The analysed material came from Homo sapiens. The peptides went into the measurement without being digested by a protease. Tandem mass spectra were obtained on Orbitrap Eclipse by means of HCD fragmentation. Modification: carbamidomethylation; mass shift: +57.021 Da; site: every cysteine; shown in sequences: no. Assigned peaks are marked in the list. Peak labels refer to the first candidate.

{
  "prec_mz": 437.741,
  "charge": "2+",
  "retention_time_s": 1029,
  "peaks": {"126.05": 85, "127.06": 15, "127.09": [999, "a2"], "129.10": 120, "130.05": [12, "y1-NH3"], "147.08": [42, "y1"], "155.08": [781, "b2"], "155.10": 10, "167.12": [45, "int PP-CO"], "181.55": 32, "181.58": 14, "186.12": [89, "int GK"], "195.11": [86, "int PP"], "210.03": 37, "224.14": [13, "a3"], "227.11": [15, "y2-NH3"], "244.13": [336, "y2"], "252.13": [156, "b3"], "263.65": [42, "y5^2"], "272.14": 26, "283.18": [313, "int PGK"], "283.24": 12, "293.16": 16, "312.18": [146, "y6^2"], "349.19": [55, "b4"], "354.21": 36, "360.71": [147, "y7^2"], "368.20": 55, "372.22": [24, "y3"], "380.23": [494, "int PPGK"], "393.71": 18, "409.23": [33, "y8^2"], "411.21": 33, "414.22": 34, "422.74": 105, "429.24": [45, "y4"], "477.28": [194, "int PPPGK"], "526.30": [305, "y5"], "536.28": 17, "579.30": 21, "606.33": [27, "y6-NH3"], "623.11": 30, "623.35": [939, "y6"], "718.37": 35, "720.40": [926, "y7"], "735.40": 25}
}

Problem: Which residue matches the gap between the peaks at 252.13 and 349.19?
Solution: Here the gap is 97.06, a match for proline (P) with its residue mass of 97.05.

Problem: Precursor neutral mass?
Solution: With 1.00728 as the proton mass, (m/z − 1.00728) × 2 = 873.467 Da.

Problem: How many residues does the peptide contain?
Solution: The peptide has 9 residues.

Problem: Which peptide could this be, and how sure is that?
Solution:
1. GPPPPGKPQ [confident, 99%]

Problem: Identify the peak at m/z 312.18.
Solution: You are looking at y6^2 at m/z 312.18, which corresponds to the last 6 residues (PPGKPQ), charge 2+.